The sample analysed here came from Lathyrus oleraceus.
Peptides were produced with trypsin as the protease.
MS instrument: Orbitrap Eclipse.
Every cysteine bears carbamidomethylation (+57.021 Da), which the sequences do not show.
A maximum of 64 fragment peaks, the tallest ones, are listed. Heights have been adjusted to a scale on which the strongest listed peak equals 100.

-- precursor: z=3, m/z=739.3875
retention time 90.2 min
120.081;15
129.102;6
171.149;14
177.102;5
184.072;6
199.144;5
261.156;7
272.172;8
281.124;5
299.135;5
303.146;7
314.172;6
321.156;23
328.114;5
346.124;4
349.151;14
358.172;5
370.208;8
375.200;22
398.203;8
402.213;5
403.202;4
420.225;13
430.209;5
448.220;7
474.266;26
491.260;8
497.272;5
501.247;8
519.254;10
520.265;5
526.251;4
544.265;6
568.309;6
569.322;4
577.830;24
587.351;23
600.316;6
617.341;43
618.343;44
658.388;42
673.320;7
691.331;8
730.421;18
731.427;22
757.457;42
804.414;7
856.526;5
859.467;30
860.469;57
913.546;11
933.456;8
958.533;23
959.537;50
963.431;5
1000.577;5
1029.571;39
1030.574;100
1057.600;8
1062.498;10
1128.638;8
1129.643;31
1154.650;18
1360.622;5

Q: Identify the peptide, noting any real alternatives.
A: VVDETFLEEPGSGVVAIVNNK - confident, 99%

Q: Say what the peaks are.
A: y2 at 261.156; y3 at 375.200; y4 at 474.266; y5 at 587.351; y6 at 658.388; y7 at 757.457; y8 at 856.526; y9 at 913.546; y10 at 1000.577; y11 at 1057.600; y12 at 1154.650; y12++ at 577.830; b2 at 199.144; b3 at 314.172; b5 at 544.265; b6 at 691.331; b7 at 804.414; b8 at 933.456; b9 at 1062.498; b13 at 1360.622; y1-H2O at 129.102; y3-NH3 at 358.172; y12-NH3++ at 569.322; b5-H2O at 526.251; b6-H2O at 673.320; a2 at 171.149; internal-PGSG at 299.135; internal-DET-H2O at 328.114; internal-DET at 346.124; internal-PGSGV at 398.203; internal-PGSGVV at 497.272; immonium F at 120.081
Probable co-eluting peptide: GSGFVAVEIPFTPR/2 at m/z 738.90, with y2 at 272.172; b4 at 349.151; b5 at 448.220; b6 at 519.254; y5 at 617.341; y6 at 730.421; y7 at 859.467; y8 at 958.533; y9 at 1029.571; y10 at 1128.638